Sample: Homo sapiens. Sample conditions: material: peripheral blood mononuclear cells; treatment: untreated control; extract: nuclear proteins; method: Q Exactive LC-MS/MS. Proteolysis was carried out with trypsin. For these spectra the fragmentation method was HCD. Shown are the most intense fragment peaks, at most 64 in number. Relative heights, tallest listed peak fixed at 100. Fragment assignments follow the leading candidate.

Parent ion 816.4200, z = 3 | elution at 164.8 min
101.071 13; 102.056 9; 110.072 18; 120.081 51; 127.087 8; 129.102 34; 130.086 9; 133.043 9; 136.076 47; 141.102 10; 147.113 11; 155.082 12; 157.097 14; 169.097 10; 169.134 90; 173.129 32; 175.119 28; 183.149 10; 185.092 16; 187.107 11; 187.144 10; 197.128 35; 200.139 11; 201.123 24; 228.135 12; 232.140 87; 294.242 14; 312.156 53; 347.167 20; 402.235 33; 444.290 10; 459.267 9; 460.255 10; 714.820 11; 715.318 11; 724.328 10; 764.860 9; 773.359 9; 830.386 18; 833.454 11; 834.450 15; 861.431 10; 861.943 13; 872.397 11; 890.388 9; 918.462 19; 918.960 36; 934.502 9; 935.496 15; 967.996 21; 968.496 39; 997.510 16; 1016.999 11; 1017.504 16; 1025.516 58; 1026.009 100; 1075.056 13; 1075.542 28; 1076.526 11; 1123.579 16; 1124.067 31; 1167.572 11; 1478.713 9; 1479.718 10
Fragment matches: 175.119 y1; 232.140 y2; 347.167 y3; 460.255 y4; 834.450 y7; 935.496 y8; 1479.718 y13; 861.943 y15(2+); 918.960 y16(2+); 968.496 y17(2+); 1026.009 y18(2+); 1075.542 y19(2+); 1124.067 y20(2+); 1167.572 y21(2+); 201.123 b2; 918.462 y8-NH3; 1016.999 y18-H2O(2+); 1017.504 y18-NH3(2+); 173.129 a2; 157.097 internal SP-CO; 169.134 internal PV-CO; 185.092 internal SP; 197.128 internal PV; 312.156 internal PVD; 120.081 imm F; 133.043 imm C(cam)
Best candidate: ISPVDVNSRPSSC(cam)LTNFLLN(deam)GR - high
Mods: carbamidomethylation on C13 and deamidation on N20 | Molecular formula: C104H171N31O35S | Theoretical neutral mass: 2446.2275 Da | Mass error: +4.4 ppm | Intensity explained: 59% | Species: Homo sapiens | Observed mass: 2446.238 Da | Order not fixed by the main ion series: S8-R9, P10-L14, N16-L18